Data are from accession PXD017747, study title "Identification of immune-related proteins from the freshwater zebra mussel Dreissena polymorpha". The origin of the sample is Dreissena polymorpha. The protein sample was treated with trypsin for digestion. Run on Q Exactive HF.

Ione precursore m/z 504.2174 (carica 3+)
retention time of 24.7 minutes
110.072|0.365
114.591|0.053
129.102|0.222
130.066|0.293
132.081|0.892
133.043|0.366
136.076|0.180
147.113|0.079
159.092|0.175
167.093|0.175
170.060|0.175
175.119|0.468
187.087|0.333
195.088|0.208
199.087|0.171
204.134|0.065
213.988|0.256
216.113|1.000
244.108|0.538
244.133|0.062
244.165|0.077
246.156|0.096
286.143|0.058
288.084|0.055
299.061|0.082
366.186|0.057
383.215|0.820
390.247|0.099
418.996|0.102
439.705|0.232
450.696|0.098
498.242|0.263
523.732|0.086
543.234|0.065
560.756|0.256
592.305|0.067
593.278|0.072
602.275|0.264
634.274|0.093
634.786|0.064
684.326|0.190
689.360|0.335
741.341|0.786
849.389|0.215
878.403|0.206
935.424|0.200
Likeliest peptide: GWM(+15.99)GQGHGWDHAR
P(correct): 99%
Other candidates: none
PTMs: oxidation on M3 | Molecular formula: C65H87N23O18S | Matched intensity: 59% | Bonds covered: 10 of 12 | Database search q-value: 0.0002 | Protein: Ig-like domain-containing protein (DPMN_161656, A0A9D4EQ48) | Organism: Dreissena polymorpha | Precursor neutral mass: 1509.630 Da
Explained peaks: imm(H) at 110.072 | imm(W) at 159.092 | internal GH-CO at 167.093 | y1 at 175.119 | internal GH at 195.088 | a2 at 216.113 | b2 at 244.108 | y2 at 246.156 | y3-NH3 at 366.186 | y3 at 383.215 | y7++ at 439.705 | y4 at 498.242 | y9-NH3++ at 523.732 | y10++ at 560.756 | y11-CH4SO++ at 602.275 | y11++ at 634.274 | y5 at 684.326 | y6 at 741.341 | y7 at 878.403 | y8 at 935.424